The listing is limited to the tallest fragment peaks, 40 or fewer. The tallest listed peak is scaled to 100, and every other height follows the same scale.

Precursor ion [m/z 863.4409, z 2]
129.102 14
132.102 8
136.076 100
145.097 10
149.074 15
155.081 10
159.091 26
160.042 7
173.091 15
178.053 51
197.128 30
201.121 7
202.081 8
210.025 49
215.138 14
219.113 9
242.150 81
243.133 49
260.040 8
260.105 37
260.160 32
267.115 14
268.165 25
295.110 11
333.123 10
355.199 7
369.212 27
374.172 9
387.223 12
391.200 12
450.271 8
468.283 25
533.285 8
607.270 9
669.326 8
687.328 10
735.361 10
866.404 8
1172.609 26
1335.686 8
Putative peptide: ATLTVDKPSSTAYMQL (90%)
Mods: none; Elemental formula: C75H124N18O26S; Monoisotopic mass: 1724.8655 Da; Precursor error: +1.0 ppm; Intensity explained: 69%; Order taken from the database: A1-T2, L3-T4, V5-A12
Peak identities:
mz,ion
132.102,y1
136.076,Y immonium
145.097,a2
155.081,b2-H2O
173.091,b2
197.128,int(TL-H2O)
201.121,int(TV)
215.138,int(TL)
242.150,y2-H2O
243.133,y2-NH3
260.105,int(MQ)
260.160,y2
267.115,int(YM-CO)
268.165,b3-H2O
295.110,int(YM)
369.212,b4-H2O
374.172,y3-NH3
387.223,b4
391.200,y3
468.283,b5-H2O
607.270,int(PSSTAY)
1172.609,b12
1335.686,b13

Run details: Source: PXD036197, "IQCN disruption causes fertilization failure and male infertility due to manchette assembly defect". The analysed material came from Mus musculus. Sample details: strain: C57BL/6J; material: testis; time: 8 weeks of age; extract: calmodulin immunoprecipitation eluate. Cleavage enzyme: trypsin. Recorded on Q Exactive HF. Charge deconvolution was applied to those fragments whose charge was readable.